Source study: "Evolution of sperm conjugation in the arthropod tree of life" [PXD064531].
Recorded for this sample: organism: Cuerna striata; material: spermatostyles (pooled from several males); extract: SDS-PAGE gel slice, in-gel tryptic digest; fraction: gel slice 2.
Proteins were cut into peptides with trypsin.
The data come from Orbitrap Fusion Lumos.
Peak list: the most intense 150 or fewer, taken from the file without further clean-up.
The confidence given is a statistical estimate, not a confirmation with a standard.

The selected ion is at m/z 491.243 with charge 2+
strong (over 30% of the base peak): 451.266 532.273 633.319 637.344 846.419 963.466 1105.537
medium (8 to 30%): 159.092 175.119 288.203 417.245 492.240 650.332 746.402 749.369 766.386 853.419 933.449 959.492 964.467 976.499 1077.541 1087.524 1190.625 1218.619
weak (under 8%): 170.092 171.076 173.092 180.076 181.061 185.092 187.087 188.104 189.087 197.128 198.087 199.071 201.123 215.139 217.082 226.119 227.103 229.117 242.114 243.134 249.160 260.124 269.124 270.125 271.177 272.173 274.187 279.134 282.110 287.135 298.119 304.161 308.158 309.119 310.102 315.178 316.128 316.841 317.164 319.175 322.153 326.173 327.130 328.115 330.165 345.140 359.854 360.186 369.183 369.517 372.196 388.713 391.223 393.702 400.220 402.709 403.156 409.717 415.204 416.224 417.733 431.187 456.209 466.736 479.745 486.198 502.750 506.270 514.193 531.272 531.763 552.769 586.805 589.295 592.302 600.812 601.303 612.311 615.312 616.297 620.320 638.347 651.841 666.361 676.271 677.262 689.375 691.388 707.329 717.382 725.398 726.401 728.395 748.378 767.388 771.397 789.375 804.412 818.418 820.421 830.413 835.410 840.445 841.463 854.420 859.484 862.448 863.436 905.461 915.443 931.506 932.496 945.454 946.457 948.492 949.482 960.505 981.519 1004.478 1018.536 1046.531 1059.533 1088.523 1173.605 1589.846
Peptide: QSEWYIR (99%)
Modifications: none | Share of listed intensity explained: 21% | Bonds covered: 6 of 6 | Protein: Uncharacterized protein (g.16097, A0A1B6G5A7) | Residues: 123-129 | Observed mass: 980.471 Da | Order not shown by the fragments: none
Peak assignments:
ion	m/z
immonium W	159.092
y(1)	175.119
a(2)	188.104
b(2)-H2O	198.087
b(2)-NH3	199.071
y(2)-NH3	271.177
y(2)	288.203
y(4)^2+	319.175
b(3)-H2O	327.130
b(3)-NH3	328.115
b(3)	345.140
y(3)	451.266
b(4)-NH3	514.193
y(4)-NH3	620.320
y(4)	637.344
y(4) 13C	638.347
b(5)-H2O	676.271
b(5)-NH3	677.262
y(5)-H2O	748.378
y(5)	766.386
y(5) 13C	767.388
y(6)-H2O	835.410
y(6)	853.419
y(6) 13C	854.420